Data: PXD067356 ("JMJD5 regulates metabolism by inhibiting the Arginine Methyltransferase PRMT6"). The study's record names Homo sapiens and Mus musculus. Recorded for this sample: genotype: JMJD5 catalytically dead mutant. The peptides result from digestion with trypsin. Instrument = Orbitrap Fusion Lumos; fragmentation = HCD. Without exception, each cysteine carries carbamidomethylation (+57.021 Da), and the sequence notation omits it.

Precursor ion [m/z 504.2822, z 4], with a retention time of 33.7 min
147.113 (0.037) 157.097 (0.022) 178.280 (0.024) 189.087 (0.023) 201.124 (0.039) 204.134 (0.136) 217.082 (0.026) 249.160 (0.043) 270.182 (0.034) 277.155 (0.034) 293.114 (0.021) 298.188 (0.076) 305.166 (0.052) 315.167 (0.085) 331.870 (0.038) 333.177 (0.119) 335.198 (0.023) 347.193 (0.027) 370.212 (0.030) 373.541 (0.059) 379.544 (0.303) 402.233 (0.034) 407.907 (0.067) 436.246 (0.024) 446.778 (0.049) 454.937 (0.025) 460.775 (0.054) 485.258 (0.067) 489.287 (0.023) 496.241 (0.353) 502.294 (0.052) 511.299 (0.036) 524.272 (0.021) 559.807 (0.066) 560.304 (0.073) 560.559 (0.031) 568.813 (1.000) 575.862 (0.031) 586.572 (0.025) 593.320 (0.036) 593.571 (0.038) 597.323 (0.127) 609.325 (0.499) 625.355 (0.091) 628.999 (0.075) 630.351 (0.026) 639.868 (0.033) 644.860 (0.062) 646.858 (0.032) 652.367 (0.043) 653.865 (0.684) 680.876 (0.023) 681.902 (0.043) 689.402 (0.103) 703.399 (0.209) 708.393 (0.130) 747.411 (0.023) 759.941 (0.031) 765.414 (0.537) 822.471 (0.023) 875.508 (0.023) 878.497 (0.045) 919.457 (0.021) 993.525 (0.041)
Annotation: y1 (147.113), y2 (204.134), y3 (333.177), y4 (496.241), y5 (609.325), y5++ (305.166), y6 (708.393), y7 (765.414), y8 (878.497), y9 (993.525), b4 (485.258), b8++ (460.775), b9++ (511.299), b10++ (568.813), b10+++ (379.544), b11++ (625.355), b12++ (653.865), b12+++ (436.246), b13++ (703.399), b14++ (759.941), y3-H2O (315.167), y7-H2O (747.411), b6-NH3++ (347.193), b9-H2O++ (502.294), b10-H2O++ (559.807), b10-NH3++ (560.304), b12-H2O++ (644.860), internal GV (157.097), internal TD-CO (189.087), internal TD (217.082), internal LY-CO (249.160), internal IGV (270.182), internal LY (277.155), internal YE (293.114), internal PPLTD (524.272), internal PLTDIG (597.323)
Sequence: RGRDKPPLTDIGVLYEGK, probability 0.99
Mods: none | Error: -0.5 ppm | Explained intensity: 83% | Neutral mass: 2013.100 Da | Residues whose order the peaks leave open: R1-D4, K5-L8